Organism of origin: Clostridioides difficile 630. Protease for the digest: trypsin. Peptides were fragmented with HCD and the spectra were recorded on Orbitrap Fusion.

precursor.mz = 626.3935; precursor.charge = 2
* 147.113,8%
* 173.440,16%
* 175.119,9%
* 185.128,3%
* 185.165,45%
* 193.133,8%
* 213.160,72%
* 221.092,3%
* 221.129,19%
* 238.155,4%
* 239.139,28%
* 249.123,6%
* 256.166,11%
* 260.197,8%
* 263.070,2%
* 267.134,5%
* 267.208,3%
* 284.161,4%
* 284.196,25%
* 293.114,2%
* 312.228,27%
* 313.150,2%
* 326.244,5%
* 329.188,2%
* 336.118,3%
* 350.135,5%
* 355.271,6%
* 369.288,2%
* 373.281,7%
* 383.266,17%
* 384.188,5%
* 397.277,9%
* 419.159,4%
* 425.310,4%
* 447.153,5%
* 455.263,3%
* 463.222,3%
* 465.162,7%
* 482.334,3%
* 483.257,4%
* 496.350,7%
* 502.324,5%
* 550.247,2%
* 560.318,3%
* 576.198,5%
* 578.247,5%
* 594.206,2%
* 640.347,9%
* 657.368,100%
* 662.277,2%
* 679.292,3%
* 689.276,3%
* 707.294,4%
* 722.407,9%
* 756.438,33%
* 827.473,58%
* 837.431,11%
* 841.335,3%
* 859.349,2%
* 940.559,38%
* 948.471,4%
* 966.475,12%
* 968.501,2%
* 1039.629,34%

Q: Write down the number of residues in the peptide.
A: Residue count: 12.

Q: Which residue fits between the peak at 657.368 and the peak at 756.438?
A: gap=99.070; residue=valine (V); residue mass=99.068

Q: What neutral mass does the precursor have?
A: That works out to 1250.772 Da: (m/z − 1.00728) × 2.

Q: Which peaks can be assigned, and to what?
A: 175.12 (y1); 185.13 (internal LA); 185.17 (a2); 213.16 (b2); 284.16 (internal VPS); 284.20 (internal VLA); 312.23 (b3); 313.15 (internal PSQ); 326.24 (internal IVL); 329.19 (y6(2+)); 383.27 (internal VLAV); 384.19 (internal PSQA); 425.31 (b4); 483.26 (internal PSQAV); 496.35 (b5); 560.32 (y5); 640.35 (y6-17); 657.37 (y6); 756.44 (y7); 827.47 (y8); 940.56 (y9); 1039.63 (y10)

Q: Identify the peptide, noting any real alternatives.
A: {"VIVLAVPSQAVR": "99%"}

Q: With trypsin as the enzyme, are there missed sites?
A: It has none.

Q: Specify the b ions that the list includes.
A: b2, b3, b4 and b5.